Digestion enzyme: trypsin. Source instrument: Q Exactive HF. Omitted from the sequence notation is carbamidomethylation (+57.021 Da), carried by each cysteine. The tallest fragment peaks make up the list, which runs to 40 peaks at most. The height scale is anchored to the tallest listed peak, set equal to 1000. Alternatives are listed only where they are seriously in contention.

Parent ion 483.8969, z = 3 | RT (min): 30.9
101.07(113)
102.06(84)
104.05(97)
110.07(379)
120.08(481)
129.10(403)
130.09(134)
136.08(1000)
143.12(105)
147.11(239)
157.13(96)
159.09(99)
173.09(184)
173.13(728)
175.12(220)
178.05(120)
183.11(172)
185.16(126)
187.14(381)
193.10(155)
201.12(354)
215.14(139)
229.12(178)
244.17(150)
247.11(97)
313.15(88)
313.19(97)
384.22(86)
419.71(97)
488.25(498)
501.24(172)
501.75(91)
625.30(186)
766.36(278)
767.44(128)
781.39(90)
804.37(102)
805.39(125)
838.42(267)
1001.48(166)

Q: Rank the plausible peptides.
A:
- LDGYYGGVHPSER (0.99)

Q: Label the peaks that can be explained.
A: 102.06 [Imm-E] | 110.07 [Imm-H] | 136.08 [Imm-Y] | 175.12 [y1] | 201.12 [a2] | 229.12 [b2] | 313.15 [y5^2+] | 419.71 [y8^2+] | 488.25 [y4] | 501.24 [y9^2+] | 625.30 [y5] | 781.39 [y7] | 838.42 [y8] | 1001.48 [y9]

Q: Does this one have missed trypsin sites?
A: None.

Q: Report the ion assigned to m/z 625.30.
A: For m/z 625.30, the assignment is y5: the last 5 residues (HPSER), charge 1+.

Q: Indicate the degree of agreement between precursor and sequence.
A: m/z (calc) = 483.8968; error = +0.3 ppm.

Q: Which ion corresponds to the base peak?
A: m/z 136.08 is labelled Imm-Y, which refers to the immonium ion of tyrosine.